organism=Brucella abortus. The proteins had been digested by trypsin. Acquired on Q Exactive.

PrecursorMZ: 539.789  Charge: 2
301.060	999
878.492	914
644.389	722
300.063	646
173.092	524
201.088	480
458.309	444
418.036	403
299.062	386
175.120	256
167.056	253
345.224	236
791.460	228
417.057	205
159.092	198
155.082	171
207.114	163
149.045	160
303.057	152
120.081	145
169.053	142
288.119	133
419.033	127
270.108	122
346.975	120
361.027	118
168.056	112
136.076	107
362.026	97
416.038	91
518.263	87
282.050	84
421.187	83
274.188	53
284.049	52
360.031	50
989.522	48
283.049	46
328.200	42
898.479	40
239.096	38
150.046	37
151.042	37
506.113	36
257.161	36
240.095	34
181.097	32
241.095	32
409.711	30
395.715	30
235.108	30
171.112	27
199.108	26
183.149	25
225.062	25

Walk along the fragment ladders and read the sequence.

The precursor is at m/z 539.789, its charge is 2+, and its neutral mass is 1077.563 Da.

y series, read from the C-terminus, starting from water plus a proton (19.018):
y1 175.120: +156.102 = R
y2 274.188: +99.068 = V
y3 345.224: +71.036 = A
y4 458.309: +113.085 = L/I
y5 644.389: +186.080 = W
y6 791.460: +147.071 = F
y7 878.492: +87.032 = S
MH+ exceeds the last y ion by 200.08, corresponding to a gap consistent with A + E

b ions read from the N-terminal end; the starting point is a proton (1.007):
b2 201.088: +200.081 = a gap consistent with A + E
b3 288.119: +87.031 = S

These singly charged ions give only part of the sequence: [200.081 Da]SFWLAVR. L is written for L/I.

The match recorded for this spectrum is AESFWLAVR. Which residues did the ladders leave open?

AE weighs 200.080, for the gap of 200.081.
Peptide mass: 1077.561 Da (calculated).

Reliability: 0.99
Fragment assignments:
120.081,immonium F
159.092,immonium W
171.112,internal AV
173.092,a2
175.120,y1
201.088,b2
207.114,internal SF-CO
235.108,internal SF
257.161,y2-NH3
270.108,b3-H2O
274.188,y2
288.119,b3
328.200,y3-NH3
345.224,y3
421.187,internal SFW
458.309,y4
644.389,y5
791.460,y6
878.492,y7
989.522,y8-H2O